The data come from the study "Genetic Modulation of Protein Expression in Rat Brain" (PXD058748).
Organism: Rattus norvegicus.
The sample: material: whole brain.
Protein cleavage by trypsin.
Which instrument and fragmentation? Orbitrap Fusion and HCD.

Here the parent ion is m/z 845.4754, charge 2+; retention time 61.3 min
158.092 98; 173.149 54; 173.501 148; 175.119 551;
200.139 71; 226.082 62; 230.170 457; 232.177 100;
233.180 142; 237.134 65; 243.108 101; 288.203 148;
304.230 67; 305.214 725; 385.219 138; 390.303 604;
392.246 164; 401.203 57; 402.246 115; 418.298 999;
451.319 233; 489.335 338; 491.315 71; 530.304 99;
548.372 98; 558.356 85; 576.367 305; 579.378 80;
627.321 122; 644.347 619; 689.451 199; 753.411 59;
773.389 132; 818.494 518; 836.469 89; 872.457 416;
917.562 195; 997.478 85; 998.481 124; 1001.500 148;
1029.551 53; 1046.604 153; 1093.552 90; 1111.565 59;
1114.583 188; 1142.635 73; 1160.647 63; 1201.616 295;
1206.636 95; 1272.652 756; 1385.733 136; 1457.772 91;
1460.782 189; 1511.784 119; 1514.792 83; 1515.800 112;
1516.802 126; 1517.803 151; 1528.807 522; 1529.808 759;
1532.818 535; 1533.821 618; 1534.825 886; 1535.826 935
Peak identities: 175.119 y1+; 288.203 y2+; 402.246 y3+; 530.304 y4+; 644.347 y5+; 773.389 y6+; 872.457 y7+; 1001.500 y8+; 1114.583 y9+; 1201.616 y10+; 1272.652 y11+; 418.298 b1+; 489.335 b2+; 576.367 b3+; 689.451 b4+; 818.494 b5+; 917.562 b6+; 1046.604 b7+; 1160.647 b8+; 158.092 y1-NH3+; 385.219 y3-NH3+; 627.321 y5-NH3+; 558.356 b3-H2O+; 1142.635 b8-H2O+; 1385.733 b10-NH3+; 390.303 a1+; 548.372 a3+; 836.469 parent-H2O++; 243.108 internal-NQ; 401.203 internal-ASLE; 305.214 cleaved tag
Interpretation: [+304.2071]-IASLEVENQNLR, confident, 99%
Modified residues: a TMTpro tag on the N-terminus
Calculated mass: 1688.9382 Da
Precursor mass error: -1.1 ppm
Explained intensity: 54%
Measured neutral mass: 1688.936 Da
Order not shown by the fragments: none